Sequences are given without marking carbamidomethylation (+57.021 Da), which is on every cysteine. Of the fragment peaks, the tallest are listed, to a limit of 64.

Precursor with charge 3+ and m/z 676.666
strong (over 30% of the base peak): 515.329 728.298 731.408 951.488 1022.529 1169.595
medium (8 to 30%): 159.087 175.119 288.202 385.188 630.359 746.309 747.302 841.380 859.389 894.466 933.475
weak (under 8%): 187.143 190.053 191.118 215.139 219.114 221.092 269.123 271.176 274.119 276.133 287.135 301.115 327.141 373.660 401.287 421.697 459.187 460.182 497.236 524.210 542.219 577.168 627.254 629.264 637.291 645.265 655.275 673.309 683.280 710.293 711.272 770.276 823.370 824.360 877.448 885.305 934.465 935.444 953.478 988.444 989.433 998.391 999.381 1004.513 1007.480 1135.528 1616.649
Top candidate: WSADGQTLFAGYTDNIIR
Probability: 99%
Modifications: none; Formula: C91H134N24O29; Calculated monoisotopic mass: 2026.9749 Da; Explained intensity: 85%; Bonds covered: 14 of 17; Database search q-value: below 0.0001; Organism: Sordaria macrospora; Residues the ladder does not order: W1-S2, A3-D4, G5-Q6
Fragment assignments: 951.49 is y8 | 731.41 is y6 | 1022.53 is y9 | 1169.60 is y10 | 515.33 is y4 | 728.30 is b7-H2O | 894.47 is y7 | 630.36 is y5 | 175.12 is y1 | 859.39 is b8 | 841.38 is b8-H2O | 933.48 is y8-H2O | 746.31 is b7 | 288.20 is y2 | 191.12 is int. FA-CO | 219.11 is int. FA | 645.27 is b6 | 460.18 is b4 | 934.47 is y8-NH3 | 187.14 is int. TL-CO | 274.12 is b2 | 877.45 is y7-NH3 | 989.43 is b9-NH3 | 1004.51 is y9-H2O | 401.29 is y3 | 988.44 is b9-H2O | 269.12 is int. GQT-H2O | 276.13 is int. FAG | 271.18 is y2-NH3 | 327.14 is b3-H2O | 287.14 is int. GQT | 221.09 is int. GY | 215.14 is int. TL | 301.12 is int. DGQ | 627.25 is b6-H2O

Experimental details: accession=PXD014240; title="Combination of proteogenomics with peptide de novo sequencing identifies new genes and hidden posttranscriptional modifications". The material is from Sordaria macrospora. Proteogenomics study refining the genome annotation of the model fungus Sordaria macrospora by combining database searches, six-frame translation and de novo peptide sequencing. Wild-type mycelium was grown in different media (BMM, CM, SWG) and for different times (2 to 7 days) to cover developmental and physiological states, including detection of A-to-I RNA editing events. Recorded for this sample: strain: R19027 (wild type); genotype: wild type; genome: PRJNA391581; material: mycelium; time: 7 days; medium: BMM liquid medium; method: trypsin digestion, pH 8. The digesting enzyme was trypsin.